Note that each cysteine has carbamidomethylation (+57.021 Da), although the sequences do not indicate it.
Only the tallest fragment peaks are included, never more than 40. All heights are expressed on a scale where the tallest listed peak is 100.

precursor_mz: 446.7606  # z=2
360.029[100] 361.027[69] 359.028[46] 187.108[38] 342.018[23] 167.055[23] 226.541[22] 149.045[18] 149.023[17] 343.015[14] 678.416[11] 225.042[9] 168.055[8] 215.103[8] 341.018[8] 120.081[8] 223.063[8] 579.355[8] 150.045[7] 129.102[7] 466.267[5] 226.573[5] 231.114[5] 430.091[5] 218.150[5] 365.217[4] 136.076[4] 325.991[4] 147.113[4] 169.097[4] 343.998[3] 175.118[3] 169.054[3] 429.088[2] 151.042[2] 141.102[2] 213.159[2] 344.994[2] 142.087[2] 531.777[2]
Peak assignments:
- 147.113: y1 +K
- 218.150: y2 +A
- 365.217: y3 +F
- 466.267: y4 +T
- 579.355: y5 +L
- 678.416: y6 +V
- 215.103: b2 +DV
- 129.102: y1-18
- 187.108: a2
- 120.081: imm. F
Sequence: DVVLTFAK
Estimated probability: 75%
Other contenders: DVVITFAK, probability 25%
Mass alone cannot separate the I and L versions.
Neutral mass: 891.507 Da

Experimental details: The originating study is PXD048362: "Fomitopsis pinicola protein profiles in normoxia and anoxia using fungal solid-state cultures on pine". The material is from Fomitopsis pinicola. enzyme=trypsin. Instrument for these spectra: Orbitrap Exploris 480.